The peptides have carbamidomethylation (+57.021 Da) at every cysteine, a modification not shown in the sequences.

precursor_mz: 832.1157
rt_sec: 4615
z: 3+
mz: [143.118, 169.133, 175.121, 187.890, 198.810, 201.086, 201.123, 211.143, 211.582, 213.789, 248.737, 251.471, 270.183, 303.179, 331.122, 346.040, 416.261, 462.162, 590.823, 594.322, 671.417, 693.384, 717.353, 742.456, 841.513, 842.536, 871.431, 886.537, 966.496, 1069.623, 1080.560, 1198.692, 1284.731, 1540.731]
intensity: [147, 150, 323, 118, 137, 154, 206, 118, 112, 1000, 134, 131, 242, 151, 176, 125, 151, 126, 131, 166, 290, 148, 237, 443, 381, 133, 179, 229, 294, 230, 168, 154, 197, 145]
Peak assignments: 175.121 is y1; 303.179 is y3; 331.122 is int SGAD; 416.261 is y4; 594.322 is b5; 671.417 is y7; 693.384 is b6; 742.456 is y8; 841.513 is y9; 966.496 is b9; 1069.623 is y11; 1284.731 is y14; 1540.731 is b15
Interpretation: HTEILVDTGIMSGADIVAAIALGAR (confidence 99%)
PTMs: none | Calculated mass: 2493.3261 Da | Bond coverage: 12 of 24 | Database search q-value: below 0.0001 | Protein match: Putative L-lactate dehydrogenase (lldD, P9WND5) | Location: 326-350 | Organism: Mycobacterium tuberculosis | Neutral mass: 2493.325 Da

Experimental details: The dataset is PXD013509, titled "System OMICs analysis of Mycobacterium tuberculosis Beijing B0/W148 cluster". Origin (species): Mycobacterium tuberculosis. Recorded for this sample: material: cells; medium: Middlebrook 7H9 with OADC; extract: whole-cell lysate, in-gel trypsin digest. The enzyme used for digestion was trypsin. MS used: Q Exactive.